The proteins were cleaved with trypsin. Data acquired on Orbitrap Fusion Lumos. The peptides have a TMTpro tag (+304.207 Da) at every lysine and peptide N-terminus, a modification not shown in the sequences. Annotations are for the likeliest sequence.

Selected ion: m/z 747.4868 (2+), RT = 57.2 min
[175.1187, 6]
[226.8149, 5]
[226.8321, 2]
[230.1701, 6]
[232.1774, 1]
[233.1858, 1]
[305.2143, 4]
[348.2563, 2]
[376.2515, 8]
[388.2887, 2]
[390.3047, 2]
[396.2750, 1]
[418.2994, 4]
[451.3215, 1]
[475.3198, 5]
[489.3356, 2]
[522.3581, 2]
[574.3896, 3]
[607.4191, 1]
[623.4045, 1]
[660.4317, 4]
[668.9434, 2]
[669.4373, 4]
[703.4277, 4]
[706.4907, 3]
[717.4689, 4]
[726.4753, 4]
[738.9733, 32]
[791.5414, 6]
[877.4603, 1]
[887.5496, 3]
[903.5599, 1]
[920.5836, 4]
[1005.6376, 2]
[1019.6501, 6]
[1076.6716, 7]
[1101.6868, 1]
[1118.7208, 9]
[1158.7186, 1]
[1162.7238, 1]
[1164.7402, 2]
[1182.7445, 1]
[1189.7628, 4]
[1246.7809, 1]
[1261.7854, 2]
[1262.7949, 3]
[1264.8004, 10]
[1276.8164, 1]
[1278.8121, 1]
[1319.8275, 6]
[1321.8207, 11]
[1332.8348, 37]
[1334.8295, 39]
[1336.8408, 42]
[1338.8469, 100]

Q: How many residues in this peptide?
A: 8 residues in total.

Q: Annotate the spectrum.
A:
y1 +R: 175.1187
y2 +K: 607.4191
y4 +AL: 791.5414
y4(2+): 396.2750
y5 +E: 920.5836
y6 +V: 1019.6501
y7 +V: 1118.7208
b1 +A: 376.2515
b2 +V: 475.3198
b3 +V: 574.3896
b4 +E: 703.4277
b6 +AL: 887.5496
b7(2+) +K: 660.4317
y5-NH3: 903.5599
y7-NH3: 1101.6868
a1: 348.2563
precursor-NH3(2+): 738.9733
intact tag: 305.2143

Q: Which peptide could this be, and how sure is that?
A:
1. AVVEALKR (0.98)

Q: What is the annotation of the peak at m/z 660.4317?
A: m/z 660.4317: b7(2+), the first 7 residues (AVVEALK), charge 2+.

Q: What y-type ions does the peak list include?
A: y1, y2, y4, y5, y6 and y7.

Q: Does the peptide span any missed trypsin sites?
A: Total missed: 1 (after K7).